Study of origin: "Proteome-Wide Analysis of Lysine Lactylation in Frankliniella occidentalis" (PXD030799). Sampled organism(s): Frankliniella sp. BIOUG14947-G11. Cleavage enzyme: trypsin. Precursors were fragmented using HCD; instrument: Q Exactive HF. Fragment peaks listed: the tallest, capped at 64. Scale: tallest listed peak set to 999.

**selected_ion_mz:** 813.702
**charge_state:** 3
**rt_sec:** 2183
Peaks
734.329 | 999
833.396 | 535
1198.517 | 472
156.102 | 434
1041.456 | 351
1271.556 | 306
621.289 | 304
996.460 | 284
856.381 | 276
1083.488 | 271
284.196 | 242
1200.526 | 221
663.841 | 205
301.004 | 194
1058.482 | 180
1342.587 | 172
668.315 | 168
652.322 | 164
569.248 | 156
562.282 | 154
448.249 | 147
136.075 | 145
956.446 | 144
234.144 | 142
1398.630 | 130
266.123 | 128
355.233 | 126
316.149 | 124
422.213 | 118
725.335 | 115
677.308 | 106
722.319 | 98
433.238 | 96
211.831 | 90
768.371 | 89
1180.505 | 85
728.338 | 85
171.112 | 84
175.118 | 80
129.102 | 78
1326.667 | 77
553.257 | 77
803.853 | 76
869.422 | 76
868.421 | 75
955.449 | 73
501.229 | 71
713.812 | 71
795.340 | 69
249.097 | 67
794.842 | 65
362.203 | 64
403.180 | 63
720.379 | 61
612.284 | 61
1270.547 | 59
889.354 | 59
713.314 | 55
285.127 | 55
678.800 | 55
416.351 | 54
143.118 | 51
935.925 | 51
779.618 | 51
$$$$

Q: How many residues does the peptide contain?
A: Residue count: 22.

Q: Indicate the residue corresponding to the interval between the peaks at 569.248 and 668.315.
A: The spacing of 99.067 matches valine (V), whose residue mass is 99.068.

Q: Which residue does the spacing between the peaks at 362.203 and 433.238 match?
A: Gap of 71.035 observed, consistent with residue mass 71.037 for alanine (A).

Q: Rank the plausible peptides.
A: HQGVM[Oxidation]VGMGQK[Lactyl]DSYVGDEAQSK, 0.90

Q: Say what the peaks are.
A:
mz,ion
129.102,y1-18
136.075,Imm-Y
234.144,y2
249.097,b2-17
266.123,b2
285.127,b5^2
316.149,int. K[Lactyl]D
362.203,y3
403.180,int. K[Lactyl]DS
422.213,b4
433.238,y4
501.229,int. GQK[Lactyl]D
562.282,y5
569.248,b5
612.284,b11-18^2
621.289,b11^2
668.315,b6
677.308,y6
678.800,b12^2
713.314,b13-18^2
713.812,b13-17^2
722.319,b13^2
725.335,b7
734.329,y7
794.842,b14-18^2
795.340,b14-17^2
803.853,b14^2
833.396,y8
856.381,b8
935.925,y17^2
996.460,y9
1041.456,b10
1083.488,y10
1180.505,y11-18
1198.517,y11
1398.630,y12